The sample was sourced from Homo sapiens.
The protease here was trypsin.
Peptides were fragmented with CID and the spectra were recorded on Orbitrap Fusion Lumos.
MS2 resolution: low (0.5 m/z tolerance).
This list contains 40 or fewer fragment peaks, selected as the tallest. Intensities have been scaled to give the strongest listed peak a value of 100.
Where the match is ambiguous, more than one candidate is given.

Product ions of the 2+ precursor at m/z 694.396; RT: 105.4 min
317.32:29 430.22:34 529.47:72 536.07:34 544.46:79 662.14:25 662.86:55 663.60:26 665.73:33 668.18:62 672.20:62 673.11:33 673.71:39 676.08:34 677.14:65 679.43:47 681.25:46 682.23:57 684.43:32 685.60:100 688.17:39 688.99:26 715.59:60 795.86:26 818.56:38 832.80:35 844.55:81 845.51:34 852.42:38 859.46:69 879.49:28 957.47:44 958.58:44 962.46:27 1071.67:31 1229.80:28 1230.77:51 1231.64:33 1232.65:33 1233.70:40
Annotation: y4 544.46 | y5 673.71 | y6 859.46 | y7 958.58 | y8 1071.67 | b1 317.32 | b3 529.47 | b4 715.59 | b5 844.55 | b6 957.47 | b2 or y6^2+ 430.22 | p-H2O^2+ 685.60 | b5 13C 845.51
Rank 1: (tmt)-SLVWELQQR - near certain, 99%
Modifications: a TMT 6/10/11-plex tag on the N-terminus | Calculated mass: 1386.7822 Da | Explained intensity: 40% | Protein: Telomerase protein component 1 (TEP1, Q99973) | Position in protein: 1238-1246 | Protein's organism: Homo sapiens